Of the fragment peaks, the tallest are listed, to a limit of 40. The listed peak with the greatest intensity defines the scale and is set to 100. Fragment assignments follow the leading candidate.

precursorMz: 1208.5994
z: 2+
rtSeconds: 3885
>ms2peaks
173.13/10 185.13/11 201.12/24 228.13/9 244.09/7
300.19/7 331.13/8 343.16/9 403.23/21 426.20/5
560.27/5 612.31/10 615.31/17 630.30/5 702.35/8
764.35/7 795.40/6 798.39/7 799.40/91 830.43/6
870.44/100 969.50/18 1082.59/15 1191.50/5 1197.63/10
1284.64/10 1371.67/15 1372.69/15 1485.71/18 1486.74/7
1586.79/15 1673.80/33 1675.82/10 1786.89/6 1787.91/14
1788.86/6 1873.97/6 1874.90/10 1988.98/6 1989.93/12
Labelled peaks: {"y1 +R[+10.0083]": 185.13, "y3 +AF": 403.23, "y5 +PD": 615.31, "y6 +S": 702.35, "y7 +P": 799.40, "y8 +A": 870.44, "y9 +V": 969.50, "y10 +L": 1082.59, "y11 +D": 1197.63, "y12 +S": 1284.64, "y13 +S": 1371.67, "y14 +N": 1485.71, "y15 +T": 1586.79, "y16 +S": 1673.80, "y17 +L": 1786.89, "b2 +SL": 201.12, "b3 +V": 300.19, "b6 +QDS": 630.30, "b8 +LS": 830.43, "b6-H2O": 612.31, "a2": 173.13, "internal-VQ": 228.13, "internal-QD": 244.09, "internal-QDS": 331.13, "internal-VQD": 343.16}
Best hit: SLVQDSLSTNSSDLVAPSPDAFR[+10.0083] [99%]
Calculated monoisotopic mass: 2415.1793 Da
Error: +2.0 ppm
Explained intensity: 80%
Backbone bonds with an ion: 17 of 22
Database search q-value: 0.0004
Protein match: TP53-binding protein 1 (TP53BP1, Q12888)
Residues: 349-371
Observed mass: 2415.184 Da

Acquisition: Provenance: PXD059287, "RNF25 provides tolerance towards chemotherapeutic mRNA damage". Source species: Homo sapiens. SILAC HAP1 lysates (RIPA, 500 mM NaCl, sonication) pooled 1:1:1, acetone precipitated, trypsin digested; diGly antibody or TiO2 enrichment, SCX fractionation, StageTips; nanoLC C18 55 cm, DDA top15 HCD on Orbitrap. The sample: strain: HAP1; material: cells; dose: 5 µM; time: 4 hours; extract: diGly (ubiquitin remnant) peptide enrichment. Proteolysis was carried out with trypsin. Mass spectrometer Q Exactive Plus, fragmentation HCD.